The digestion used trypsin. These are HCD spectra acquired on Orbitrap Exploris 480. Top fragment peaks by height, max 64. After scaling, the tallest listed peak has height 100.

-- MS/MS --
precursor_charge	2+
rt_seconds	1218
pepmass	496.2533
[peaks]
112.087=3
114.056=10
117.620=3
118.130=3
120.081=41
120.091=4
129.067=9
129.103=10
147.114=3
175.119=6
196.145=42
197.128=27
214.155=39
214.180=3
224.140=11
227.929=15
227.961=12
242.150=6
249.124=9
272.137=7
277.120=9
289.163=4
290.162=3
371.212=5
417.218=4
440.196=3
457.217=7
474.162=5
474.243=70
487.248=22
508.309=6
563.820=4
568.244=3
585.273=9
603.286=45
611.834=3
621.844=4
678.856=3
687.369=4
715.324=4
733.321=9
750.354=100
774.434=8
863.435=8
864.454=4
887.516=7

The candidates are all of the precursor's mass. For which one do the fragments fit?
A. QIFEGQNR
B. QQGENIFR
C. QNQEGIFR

(A)

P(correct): 99%
Identified fragments: y1 175.119; y2 289.163; y3 417.218; y4 474.243; y5 603.286; y6 750.354; y7 863.435; b2 242.150; y2-NH3 272.137; y4-NH3 457.217; y5-H2O 585.273; y6-NH3 733.321; b2-H2O 224.140; b3-H2O 371.212; a2 214.155; p-H2O^2+ 487.248; FE-CO internal 249.124; FE internal 277.120; Imm-R-NH3 112.087; Imm-F 120.081